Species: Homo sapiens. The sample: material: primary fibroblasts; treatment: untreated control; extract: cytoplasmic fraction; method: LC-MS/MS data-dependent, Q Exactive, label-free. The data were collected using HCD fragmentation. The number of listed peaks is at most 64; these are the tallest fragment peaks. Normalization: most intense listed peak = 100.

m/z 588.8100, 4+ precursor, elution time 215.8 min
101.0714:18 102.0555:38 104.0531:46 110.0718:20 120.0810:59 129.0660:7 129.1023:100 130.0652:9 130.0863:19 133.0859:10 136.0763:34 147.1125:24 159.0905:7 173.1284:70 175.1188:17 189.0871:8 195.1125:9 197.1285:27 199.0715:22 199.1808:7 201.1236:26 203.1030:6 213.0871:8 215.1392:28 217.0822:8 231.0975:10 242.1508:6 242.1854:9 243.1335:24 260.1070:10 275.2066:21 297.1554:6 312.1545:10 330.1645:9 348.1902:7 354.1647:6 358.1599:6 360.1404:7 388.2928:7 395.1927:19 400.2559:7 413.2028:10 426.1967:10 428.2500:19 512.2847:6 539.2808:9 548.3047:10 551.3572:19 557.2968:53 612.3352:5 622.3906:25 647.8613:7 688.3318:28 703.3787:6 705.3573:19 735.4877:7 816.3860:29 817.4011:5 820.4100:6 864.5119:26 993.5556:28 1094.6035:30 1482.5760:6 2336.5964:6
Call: KADLEMQIESLTEELAYLKK, probable, 90%
Chemical formula: C104H174N24O35S
Calculated mass: 2351.2294 Da
Mass error: -7.9 ppm
Matched intensity: 56%
Explained peaks: 129.1023 y1-H2O; 557.2968 b5; 104.0531 M immonium; 102.0555 E immonium; 136.0763 Y immonium; 1094.6035 y9; 816.3860 b7; 688.3318 b6; 993.5556 y8; 864.5119 y7; 622.3906 y5; 147.1125 y1; 275.2066 y2; 551.3572 y4; 428.2500 b4; 130.0863 y1-NH3; 101.0714 Q immonium; 312.1545 internal-IES-H2O; 539.2808 b5-H2O; 330.1645 internal-IES; 388.2928 y3; 348.1902 internal-LAY; 647.8613 y11++; 360.1404 internal-TEE; 400.2559 a4; 735.4877 y6; 358.1599 internal-DLE; 297.1554 b3-H2O; 703.3787 y12-H2O++